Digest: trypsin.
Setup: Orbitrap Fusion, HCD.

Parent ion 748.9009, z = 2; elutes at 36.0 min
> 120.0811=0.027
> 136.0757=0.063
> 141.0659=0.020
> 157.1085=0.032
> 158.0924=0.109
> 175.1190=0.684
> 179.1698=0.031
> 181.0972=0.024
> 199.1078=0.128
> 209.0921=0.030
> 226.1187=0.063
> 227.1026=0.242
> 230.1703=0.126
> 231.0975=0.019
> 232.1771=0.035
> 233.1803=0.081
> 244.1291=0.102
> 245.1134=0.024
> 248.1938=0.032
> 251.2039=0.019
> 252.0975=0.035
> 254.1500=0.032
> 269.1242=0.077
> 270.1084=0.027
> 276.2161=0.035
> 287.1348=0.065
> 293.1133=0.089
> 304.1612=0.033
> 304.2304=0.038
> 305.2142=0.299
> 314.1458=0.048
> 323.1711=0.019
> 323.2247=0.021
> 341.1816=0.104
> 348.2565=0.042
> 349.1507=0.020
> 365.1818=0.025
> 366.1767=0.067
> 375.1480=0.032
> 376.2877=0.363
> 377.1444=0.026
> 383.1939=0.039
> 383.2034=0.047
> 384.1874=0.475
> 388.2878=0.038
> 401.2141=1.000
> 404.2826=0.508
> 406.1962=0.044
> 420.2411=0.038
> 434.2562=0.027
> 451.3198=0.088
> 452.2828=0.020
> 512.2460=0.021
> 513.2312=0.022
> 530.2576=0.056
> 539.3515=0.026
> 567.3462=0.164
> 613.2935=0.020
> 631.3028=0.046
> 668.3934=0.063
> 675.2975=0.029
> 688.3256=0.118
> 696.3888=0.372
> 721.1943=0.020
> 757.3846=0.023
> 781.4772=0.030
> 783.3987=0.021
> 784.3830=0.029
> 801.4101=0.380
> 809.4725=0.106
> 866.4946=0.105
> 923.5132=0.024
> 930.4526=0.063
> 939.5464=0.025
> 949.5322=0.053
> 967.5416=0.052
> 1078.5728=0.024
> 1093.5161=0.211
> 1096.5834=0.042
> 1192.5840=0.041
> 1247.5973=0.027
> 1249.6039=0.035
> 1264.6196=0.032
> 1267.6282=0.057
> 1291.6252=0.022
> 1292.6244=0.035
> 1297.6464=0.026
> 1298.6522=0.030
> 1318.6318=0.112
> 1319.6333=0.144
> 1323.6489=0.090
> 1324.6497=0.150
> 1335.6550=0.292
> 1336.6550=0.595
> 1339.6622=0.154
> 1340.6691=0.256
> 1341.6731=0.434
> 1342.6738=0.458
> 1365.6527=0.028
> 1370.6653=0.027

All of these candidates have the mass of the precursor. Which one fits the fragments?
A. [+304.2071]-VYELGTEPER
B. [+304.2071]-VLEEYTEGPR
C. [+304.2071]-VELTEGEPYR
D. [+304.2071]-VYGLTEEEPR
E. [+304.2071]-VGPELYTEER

The answer is A, [+304.2071]-VYELGTEPER. The b and y ion matches total 16 for A, 3 for B, 3 for C, 9 for D and 4 for E.

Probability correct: 99%
Marked peaks:
Imm-Y 136.0757
y1-18 157.1085
y1-17 158.0924
y1 175.1190
internal EP-28 199.1078
internal EP-18 209.0921
internal EP 227.1026
internal TE 231.0975
y2-17 287.1348
internal YE 293.1133
y2 304.1612
cleaved tag 305.2142
a1 376.2877
y3-18 383.2034
y3-17 384.1874
y3 401.2141
b1 404.2826
internal YEL 406.1962
y4-18 512.2460
y4-17 513.2312
y4 530.2576
a2 539.3515
b2 567.3462
y5-18 613.2935
y5 631.3028
a3 668.3934
y6 688.3256
b3 696.3888
a4 781.4772
y7-18 783.3987
y7-17 784.3830
y7 801.4101
b4 809.4725
b5 866.4946
y8 930.4526
a6 939.5464
b6-18 949.5322
b6 967.5416
b7-18 1078.5728
y9 1093.5161
b7 1096.5834